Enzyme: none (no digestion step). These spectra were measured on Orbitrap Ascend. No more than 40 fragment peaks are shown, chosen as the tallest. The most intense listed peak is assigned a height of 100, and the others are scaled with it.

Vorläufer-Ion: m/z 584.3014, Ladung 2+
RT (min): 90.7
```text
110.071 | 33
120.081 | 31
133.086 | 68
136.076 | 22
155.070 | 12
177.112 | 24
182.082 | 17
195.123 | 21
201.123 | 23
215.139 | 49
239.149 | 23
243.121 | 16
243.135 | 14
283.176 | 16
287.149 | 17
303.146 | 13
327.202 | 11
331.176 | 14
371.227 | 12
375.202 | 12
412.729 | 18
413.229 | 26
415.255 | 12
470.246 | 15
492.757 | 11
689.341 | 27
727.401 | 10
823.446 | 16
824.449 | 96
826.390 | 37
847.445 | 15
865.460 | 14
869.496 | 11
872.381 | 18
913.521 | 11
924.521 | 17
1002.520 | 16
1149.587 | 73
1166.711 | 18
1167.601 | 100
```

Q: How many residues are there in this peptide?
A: It contains 9 residues.

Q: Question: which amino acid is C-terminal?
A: Phenylalanine, i.e. F.

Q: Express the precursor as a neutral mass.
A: 1166.588 Da, the result of (m/z minus 1.00728) times 2.

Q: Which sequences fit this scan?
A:
1. EVLHWVTHF: 99%

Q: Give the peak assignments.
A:
110.071: immonium H
120.081: immonium F
201.123: a2+
303.146: y2+
470.246: y7++
492.757: b8-H2O++
689.341: y5+
847.445: b7-H2O+
865.460: b7+
1002.520: b8+
1167.601: p+

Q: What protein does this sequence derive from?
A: StAR-related lipid transfer protein 7, mitochondrial (STARD7, Q9NQZ5), residues 211 to 219.